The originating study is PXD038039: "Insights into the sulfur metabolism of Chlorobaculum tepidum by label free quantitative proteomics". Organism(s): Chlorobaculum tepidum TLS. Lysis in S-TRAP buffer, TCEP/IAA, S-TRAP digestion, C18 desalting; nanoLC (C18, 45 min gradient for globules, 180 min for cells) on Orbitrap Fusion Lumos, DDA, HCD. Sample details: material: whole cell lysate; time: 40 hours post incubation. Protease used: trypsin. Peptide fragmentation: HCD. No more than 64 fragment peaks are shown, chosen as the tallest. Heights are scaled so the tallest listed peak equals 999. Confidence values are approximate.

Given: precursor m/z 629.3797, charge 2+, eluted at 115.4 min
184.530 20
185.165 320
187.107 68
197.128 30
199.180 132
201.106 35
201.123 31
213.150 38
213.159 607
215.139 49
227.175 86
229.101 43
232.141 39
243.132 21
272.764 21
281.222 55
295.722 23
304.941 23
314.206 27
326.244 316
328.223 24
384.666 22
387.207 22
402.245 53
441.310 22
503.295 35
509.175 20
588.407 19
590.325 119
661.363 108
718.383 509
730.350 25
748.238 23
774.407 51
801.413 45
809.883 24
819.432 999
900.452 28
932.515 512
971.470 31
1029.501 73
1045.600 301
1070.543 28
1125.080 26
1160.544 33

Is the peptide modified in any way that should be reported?
No modification to report.

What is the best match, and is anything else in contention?
1. VLLITGASTGIGR, probability 99%

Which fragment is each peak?
819.43: y9 | 213.16: b2 | 932.52: y10 | 718.38: y8 | 185.17: a2 | 326.24: b3 | 1045.60: y11 | 199.18: int LL-CO | 590.33: y6 | 661.36: y7 | 227.18: int LL | 402.25: y4 | 215.14: int IT | 801.41: y9-H2O | 232.14: y2 | 503.30: y5 | 197.13: int IT-H2O | 328.22: int LIT | 441.31: int LLIT

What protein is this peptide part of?
Oxidoreductase, short-chain dehydrogenase/reductase family (CT1308, Q8KCV2), residues 9 to 21.